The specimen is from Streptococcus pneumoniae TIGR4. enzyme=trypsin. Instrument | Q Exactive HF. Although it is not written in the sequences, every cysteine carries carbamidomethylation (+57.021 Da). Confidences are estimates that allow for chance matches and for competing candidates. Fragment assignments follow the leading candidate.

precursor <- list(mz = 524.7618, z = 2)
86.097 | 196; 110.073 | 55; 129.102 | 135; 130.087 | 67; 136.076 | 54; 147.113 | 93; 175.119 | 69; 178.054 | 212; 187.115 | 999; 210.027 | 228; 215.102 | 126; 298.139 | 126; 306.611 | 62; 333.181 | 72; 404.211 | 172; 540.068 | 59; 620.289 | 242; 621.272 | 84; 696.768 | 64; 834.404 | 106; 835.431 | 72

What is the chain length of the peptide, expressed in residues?
A total of 10 residues.

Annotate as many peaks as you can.
y1 (147.113), y3 (333.181), y4 (404.211), y6 (620.289), y8 (834.404), b2 (215.102), y1-H2O (129.102), y1-NH3 (130.087), b3-H2O (298.139), imm(L/I) (86.097)

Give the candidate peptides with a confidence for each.
DVTLSEAGEK
ID confidence: almost certain, 99%

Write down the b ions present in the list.
b2.

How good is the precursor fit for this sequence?
Computed m/z 524.7615, giving +0.6 ppm error.

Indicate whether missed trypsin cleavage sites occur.
No.

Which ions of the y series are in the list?
y1, y3, y4, y6 and y8.